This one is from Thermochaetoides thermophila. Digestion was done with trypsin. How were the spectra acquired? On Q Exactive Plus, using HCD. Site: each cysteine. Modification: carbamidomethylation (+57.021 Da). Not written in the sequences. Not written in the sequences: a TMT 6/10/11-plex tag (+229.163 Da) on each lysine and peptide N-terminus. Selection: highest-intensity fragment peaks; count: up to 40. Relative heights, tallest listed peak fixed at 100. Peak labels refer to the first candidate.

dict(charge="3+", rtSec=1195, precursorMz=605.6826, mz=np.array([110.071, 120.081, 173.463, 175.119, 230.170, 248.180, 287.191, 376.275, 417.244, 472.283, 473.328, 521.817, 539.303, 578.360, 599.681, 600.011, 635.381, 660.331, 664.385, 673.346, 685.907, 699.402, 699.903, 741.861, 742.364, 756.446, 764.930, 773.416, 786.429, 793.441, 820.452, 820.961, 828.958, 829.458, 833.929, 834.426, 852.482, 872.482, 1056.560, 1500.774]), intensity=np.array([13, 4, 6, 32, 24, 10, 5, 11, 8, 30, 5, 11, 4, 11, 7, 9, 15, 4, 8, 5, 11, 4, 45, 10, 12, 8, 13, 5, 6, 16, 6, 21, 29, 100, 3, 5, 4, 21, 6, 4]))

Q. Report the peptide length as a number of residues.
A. Residue count: 12.

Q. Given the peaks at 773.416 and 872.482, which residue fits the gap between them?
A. Spacing 99.066 -> valine (V), residue mass 99.068.

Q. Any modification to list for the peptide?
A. No reportable modification.

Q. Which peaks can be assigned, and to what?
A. y1 at 175.119, y3 at 417.244, y5 at 660.331, y6 at 773.416, y7 at 872.482, y11++ at 764.930, b1 at 287.191, b5++ at 472.283, b6++ at 521.817, b7++ at 578.360, b8++ at 635.381, b9++ at 699.903, b10++ at 756.446, b11++ at 820.961, precursor-H2O+++ at 599.681, precursor-NH3+++ at 600.011, whole tag at 230.170

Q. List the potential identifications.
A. GPSKDVLNEIER
Probability correct: 0.99

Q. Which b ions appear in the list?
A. b1, b5, b6, b7, b8, b9, b10 and b11.

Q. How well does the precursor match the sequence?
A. Theoretical m/z 605.6841; mass error -2.4 ppm.

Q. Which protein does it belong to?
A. T-complex protein 1 subunit gamma (CTHT_0002430, G0RZC0, Chaetomium thermophilum), residues 400 to 411.